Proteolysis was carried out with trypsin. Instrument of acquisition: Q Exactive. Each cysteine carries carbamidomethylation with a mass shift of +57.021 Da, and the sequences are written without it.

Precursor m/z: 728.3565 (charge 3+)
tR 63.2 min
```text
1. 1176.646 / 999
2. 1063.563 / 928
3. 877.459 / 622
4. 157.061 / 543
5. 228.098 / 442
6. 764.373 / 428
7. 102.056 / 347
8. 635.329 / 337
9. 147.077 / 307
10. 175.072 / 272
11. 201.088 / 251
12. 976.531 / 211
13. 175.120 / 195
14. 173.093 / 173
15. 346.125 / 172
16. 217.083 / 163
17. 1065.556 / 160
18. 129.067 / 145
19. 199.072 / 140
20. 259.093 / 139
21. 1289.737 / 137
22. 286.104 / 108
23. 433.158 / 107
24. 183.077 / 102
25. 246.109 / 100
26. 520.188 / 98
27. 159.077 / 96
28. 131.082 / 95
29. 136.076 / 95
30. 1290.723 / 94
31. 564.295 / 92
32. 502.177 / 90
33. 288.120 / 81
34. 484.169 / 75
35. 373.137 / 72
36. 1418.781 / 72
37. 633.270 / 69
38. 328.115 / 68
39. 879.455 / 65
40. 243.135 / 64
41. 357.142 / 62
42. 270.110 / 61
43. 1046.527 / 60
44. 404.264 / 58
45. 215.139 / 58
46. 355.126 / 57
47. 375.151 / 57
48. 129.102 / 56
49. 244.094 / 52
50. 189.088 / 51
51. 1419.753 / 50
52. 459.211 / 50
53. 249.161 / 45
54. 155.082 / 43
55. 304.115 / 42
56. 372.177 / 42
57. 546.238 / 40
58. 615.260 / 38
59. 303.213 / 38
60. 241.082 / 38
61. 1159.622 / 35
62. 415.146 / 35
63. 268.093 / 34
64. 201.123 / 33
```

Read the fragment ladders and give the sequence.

The precursor, m/z 728.3565 with charge state 3+, has neutral mass 2182.048 Da.

y-ion series, C-terminus onward, starting at 19.018 (water plus a proton):
y1 175.120: +156.102 = R
y2 303.213: +128.093 = K
y3 404.264: +101.051 = T
y4 564.295: +160.031 = C(+57.02)
y5 635.329: +71.034 = A
y6 764.373: +129.044 = E
y7 877.459: +113.086 = L/I
y8 976.531: +99.072 = V
y9 1063.563: +87.032 = S
y10 1176.646: +113.083 = L/I
y11 1289.737: +113.091 = L/I
y12 1418.781: +129.044 = E
MH+ minus the last y ion: 764.27 = a stretch that the mass alone does not identify

Here is the b series, read from the N-terminus and starting from a proton (1.007):
b2 175.072: +174.065 = maybe S + S
b3 246.109: +71.037 = A
b4 375.151: +129.042 = E

Across the two ladders, b 375.151 to the complement of y 1418.781: 390.13 = a stretch that the mass alone does not identify

From these steps alone: <174.065>AE<390.13>ELLSVLEACTKR. L is written for L/I.

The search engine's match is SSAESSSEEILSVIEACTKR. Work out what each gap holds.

- SS: calculated 174.064, observed 174.065
- SSSE: calculated 390.139, observed 390.13
Whole peptide: calculated 2182.042 Da, measured 2182.048.

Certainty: very high, 99%
Peak labels: 102.056 -> Imm-E | 131.082 -> int SA-CO | 147.077 -> a2 | 157.061 -> b2-H2O | 159.077 -> int SA | 173.093 -> int AE-CO | 175.072 -> b2 | 175.120 -> y1 | 183.077 -> int AE-H2O | 189.088 -> int ES-CO | 199.072 -> int ES-H2O | 201.088 -> int AE | 201.123 -> int LS | 215.139 -> int EI-CO | 217.083 -> int ES | 228.098 -> b3-H2O | 241.082 -> int EE-H2O | 243.135 -> int EI | 246.109 -> b3 | 259.093 -> int EE | 270.110 -> int SAE-H2O | 286.104 -> int ESS-H2O | 288.120 -> int SAE | 303.213 -> y2 | 304.115 -> int ESS | 328.115 -> int SEE-H2O | 346.125 -> int SEE | 357.142 -> b4-H2O | 372.177 -> int EEI | 375.151 -> b4 | 404.264 -> y3 | 433.158 -> int SSEE | 459.211 -> int SEEI | 564.295 -> y4 | 635.329 -> y5 | 764.373 -> y6 | 877.459 -> y7 | 976.531 -> y8 | 1046.527 -> y9-NH3 | 1063.563 -> y9 | 1159.622 -> y10-NH3 | 1176.646 -> y10 | 1289.737 -> y11 | 1418.781 -> y12